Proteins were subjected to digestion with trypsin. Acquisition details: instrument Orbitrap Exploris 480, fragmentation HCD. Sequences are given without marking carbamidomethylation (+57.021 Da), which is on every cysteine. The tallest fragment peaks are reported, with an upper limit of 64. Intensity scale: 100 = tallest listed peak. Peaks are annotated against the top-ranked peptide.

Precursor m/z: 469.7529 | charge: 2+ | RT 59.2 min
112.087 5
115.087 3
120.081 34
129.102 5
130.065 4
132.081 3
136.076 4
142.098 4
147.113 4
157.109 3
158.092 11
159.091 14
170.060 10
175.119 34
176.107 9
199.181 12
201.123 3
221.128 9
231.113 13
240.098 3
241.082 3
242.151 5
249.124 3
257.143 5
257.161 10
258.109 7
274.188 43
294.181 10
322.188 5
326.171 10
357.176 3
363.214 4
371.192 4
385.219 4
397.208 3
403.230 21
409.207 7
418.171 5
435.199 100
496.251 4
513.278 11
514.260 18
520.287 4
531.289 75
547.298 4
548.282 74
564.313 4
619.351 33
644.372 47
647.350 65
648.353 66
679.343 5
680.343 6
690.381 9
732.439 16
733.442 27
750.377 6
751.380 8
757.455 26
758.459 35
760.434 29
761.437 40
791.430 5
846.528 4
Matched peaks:
y1	147.11
y2	294.18
y3	409.21
y5	619.35
y6	690.38
y7	791.43
b2	249.12
y1-H2O	129.10
b2-H2O	231.11
a2	221.13
imm. F	120.08
Suggested sequence: FTAPIDFK
Confidence in the match: high
Mods: none
Error: +0.3 ppm
Explained intensity: 12%
Order taken from the database: P4-I5